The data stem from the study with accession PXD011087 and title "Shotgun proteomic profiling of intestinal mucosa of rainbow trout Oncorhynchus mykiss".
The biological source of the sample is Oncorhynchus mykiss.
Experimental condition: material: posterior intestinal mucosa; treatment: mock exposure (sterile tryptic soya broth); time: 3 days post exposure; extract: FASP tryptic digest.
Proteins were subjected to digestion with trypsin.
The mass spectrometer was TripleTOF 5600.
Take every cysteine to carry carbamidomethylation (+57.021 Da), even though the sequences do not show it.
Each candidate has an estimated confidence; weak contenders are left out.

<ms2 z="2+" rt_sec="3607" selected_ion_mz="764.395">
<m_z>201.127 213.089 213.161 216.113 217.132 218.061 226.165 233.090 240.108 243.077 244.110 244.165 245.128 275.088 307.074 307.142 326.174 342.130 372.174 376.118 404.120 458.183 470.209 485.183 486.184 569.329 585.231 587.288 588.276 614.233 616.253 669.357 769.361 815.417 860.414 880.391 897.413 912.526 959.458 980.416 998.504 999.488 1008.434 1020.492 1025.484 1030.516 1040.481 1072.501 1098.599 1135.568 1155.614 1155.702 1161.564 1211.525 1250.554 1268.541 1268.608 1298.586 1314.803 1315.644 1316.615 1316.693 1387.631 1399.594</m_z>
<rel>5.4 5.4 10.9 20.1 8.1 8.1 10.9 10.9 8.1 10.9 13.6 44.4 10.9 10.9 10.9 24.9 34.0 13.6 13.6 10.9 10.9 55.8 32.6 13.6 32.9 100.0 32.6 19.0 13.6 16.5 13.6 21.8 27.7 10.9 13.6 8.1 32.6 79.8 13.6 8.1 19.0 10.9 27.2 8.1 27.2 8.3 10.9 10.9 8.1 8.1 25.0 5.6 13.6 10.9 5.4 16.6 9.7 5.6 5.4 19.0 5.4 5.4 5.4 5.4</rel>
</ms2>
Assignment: VLCGGEPFVPLDPK
Match probability: 0.99
Molecular formula: C70H110N16O20S
Intensity explained: 32%
Bond coverage: 7 of 13
Residues the ladder does not order: V1-L2, G5-E6, P7-F8, P10-D12, P13-K14
Peak annotations: y2 244.165, y5 569.329, y8 912.526, y10 1098.599, y11 1155.614, y12 1315.644, b2 213.161, b8 860.414, b9 959.458, y12-NH3 1298.586, PLD internal 326.174